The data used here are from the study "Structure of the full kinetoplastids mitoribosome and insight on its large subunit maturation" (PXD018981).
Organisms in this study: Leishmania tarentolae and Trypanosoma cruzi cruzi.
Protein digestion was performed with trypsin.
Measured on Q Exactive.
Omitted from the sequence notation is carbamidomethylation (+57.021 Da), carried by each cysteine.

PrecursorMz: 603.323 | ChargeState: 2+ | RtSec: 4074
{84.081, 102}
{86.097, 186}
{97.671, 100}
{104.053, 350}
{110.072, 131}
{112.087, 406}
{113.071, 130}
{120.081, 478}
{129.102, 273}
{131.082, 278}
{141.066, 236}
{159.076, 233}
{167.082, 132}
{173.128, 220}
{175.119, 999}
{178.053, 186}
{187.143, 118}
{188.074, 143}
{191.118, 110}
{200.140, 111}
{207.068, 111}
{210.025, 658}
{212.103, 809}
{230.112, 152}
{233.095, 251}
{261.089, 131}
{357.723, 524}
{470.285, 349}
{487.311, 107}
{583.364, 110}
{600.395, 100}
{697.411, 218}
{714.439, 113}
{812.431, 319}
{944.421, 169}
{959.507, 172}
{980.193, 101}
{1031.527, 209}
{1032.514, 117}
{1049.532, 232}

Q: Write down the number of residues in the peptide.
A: Length: 11 residues.

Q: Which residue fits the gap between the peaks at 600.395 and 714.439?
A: A gap of 114.044 fits asparagine (N), residue mass 114.043.

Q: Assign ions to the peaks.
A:
86.097 → imm L/I
112.087 → imm R-NH3
120.081 → imm F
131.082 → a2
141.066 → b2-H2O
159.076 → b2
175.119 → y1
212.103 → b3-H2O
230.112 → b3
357.723 → y6(2+)
470.285 → y4-NH3
487.311 → y4
583.364 → y5-NH3
600.395 → y5
697.411 → y6-NH3
714.439 → y6
812.431 → y7-NH3
959.507 → y8-NH3
1031.527 → b10

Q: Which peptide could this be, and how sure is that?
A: GTAFDNLGVRR
P(correct): 99%
Not ruled out: none

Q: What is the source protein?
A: Uncharacterized protein (LtaPh_2108900, A0A640KGJ5, Leishmania tarentolae), residues 51 to 61.

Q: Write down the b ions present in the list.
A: b2, b3 and b10.